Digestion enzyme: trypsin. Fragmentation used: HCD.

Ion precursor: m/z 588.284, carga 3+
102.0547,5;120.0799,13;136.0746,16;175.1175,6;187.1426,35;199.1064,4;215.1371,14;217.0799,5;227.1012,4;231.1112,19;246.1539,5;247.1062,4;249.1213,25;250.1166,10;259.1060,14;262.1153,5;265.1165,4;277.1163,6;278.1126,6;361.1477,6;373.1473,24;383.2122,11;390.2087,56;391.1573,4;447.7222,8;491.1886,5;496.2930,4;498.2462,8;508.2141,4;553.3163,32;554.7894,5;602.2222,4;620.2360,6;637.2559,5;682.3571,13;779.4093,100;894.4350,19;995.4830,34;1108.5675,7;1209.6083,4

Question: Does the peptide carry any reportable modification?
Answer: No modifications to list.

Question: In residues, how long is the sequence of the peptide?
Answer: 15 residues in total.

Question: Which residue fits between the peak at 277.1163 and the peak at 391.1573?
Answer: The interval measures 114.0410 and matches asparagine (N), residue mass 114.0429.

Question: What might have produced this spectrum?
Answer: EFNYTITDPEGIHAR (0.99)

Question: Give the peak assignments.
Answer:
ion	m/z
a1	102.0547
imm. F	120.0799
imm. Y	136.0746
y1	175.1175
internal TI-CO	187.1426
internal PE-CO	199.1064
internal TI	215.1371
internal TD	217.0799
internal PE	227.1012
y2	246.1539
internal YT-H2O	247.1062
a2	249.1213
internal NY-CO	250.1166
b2-H2O	259.1060
internal FN	262.1153
internal YT	265.1165
b2	277.1163
internal NY	278.1126
b3-H2O	373.1473
y3	383.2122
y7 2+	390.2087
b3	391.1573
y8 2+	447.7222
y4	496.2930
y9 2+	498.2462
y5	553.3163
y10 2+	554.7894
b5-H2O	637.2559
y6	682.3571
y7	779.4093
y8	894.4350
y9	995.4830
y10	1108.5675
y11	1209.6083

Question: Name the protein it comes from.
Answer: HPr family phosphocarrier protein (GXM18_13170, A0ABX6J8F5), residues 3 to 17.

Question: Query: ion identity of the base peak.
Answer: It is y7 at m/z 779.4093: the last 7 residues (PEGIHAR), charge 1+.

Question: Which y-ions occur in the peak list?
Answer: y1, y2, y3, y4, y5, y6, y7, y8, y9, y10 and y11.